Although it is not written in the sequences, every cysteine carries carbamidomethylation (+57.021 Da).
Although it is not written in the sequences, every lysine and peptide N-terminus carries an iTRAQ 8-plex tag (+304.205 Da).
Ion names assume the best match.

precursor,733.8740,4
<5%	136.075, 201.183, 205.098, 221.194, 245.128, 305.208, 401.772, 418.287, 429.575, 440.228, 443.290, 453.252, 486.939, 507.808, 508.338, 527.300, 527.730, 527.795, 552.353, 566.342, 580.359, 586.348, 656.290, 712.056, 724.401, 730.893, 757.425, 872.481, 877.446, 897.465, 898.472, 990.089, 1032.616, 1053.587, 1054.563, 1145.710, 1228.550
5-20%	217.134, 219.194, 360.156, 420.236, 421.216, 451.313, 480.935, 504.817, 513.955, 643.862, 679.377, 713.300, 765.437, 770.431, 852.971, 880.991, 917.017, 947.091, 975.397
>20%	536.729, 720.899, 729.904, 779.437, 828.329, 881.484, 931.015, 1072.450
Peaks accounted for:
713.300  y6
828.329  y7
975.397  y8
1072.450  y9
536.729  y9^2
420.236  b1
504.817  b4^2
586.348  b5^2
643.862  b6^2
679.377  b7^2
729.904  b8^2
779.437  b9^2
852.971  b10^2
881.484  b11^2
931.015  b12^2
421.216  y3-18
720.899  b8-18^2
770.431  b9-18^2
872.481  b11-18^2
205.098  int(FG)
217.134  int(PF-28)
245.128  int(PF)
360.156  int(PFD)
136.075  imm Y
Peptide call: DVGKYDATVFGVPFDGGCTYR, probability 99%
Modifications: only the fixed ones
Calculated monoisotopic mass: 2931.4687 Da
Mass error: -0.6 ppm
Cleavages seen: 13 of 20
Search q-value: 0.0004
Organism: Phaeodactylum tricornutum
Residues the ladder does not order: V2-K4, G16-R21

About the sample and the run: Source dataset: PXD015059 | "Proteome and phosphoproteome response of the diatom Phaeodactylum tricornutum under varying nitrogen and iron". The sample material stems from Phaeodactylum tricornutum. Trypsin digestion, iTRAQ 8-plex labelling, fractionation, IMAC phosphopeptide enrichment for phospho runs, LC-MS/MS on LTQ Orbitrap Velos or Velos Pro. Sample details: material: cells. Cleavage enzyme: trypsin. Spectrometer: LTQ Orbitrap Velos.